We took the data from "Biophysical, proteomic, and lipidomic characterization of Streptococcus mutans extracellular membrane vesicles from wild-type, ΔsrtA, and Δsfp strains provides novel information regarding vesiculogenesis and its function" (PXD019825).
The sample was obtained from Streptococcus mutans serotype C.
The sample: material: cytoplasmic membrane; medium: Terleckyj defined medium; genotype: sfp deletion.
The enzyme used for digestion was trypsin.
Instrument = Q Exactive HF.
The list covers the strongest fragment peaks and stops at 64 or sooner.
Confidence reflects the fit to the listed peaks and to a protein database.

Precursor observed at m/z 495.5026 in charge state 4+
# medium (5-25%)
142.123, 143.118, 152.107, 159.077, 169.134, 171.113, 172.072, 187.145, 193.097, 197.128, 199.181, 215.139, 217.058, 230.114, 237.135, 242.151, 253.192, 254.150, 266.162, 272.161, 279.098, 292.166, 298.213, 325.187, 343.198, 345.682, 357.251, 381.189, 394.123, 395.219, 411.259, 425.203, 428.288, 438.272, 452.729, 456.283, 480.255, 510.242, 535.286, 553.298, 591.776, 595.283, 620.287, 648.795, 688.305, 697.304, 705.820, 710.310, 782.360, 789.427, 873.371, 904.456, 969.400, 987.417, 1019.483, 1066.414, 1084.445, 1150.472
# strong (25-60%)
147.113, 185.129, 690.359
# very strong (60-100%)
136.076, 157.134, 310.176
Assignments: y(1) at 147.113 | y(2) at 310.176 | y(3) at 425.203 | y(4) at 553.298 | y(5) at 690.359 | y(5)++ at 345.682 | y(6) at 789.427 | y(6)++ at 395.219 | y(7) at 904.456 | y(7)++ at 452.729 | y(8) at 1019.483 | y(8)++ at 510.242 | y(9)++ at 591.776 | y(10)++ at 620.287 | y(11)++ at 648.795 | y(12)++ at 705.820 | b(2) at 185.129 | b(3) at 298.213 | b(5) at 456.283 | y(2)-H2O at 292.166 | y(4)-H2O at 535.286 | y(12)-NH3++ at 697.304 | y(14)-NH3++ at 782.360 | b(5)-H2O at 438.272 | a(2) at 157.134 | a(5) at 428.288 | internal-GL-CO at 143.118 | internal-TG at 159.077 | internal-GL at 171.113 | internal-NG at 172.072 | internal-LT-CO at 187.145 | internal-LT-H2O at 197.128 | internal-LT at 215.139 | internal-VH at 237.135 | internal-LTG-H2O at 254.150 | internal-HK at 266.162 | internal-LTG at 272.161 | internal-YD at 279.098 | internal-HKD at 381.189 | internal-YDD at 394.123 | internal-DVHK at 480.255 | imm Y at 136.076
Plausible peptides:
  ALLTGLNGGYDDVHKDYK [99%]
Theoretical neutral mass: 1977.9796 Da | Precursor mass error: +0.9 ppm | Bonds covered: 15 of 17 | Protein match: Formate acetyltransferase (pfl, Q59934) | Position in protein: 441-458 | Organism: Streptococcus mutans | Measured neutral mass: 1977.981 Da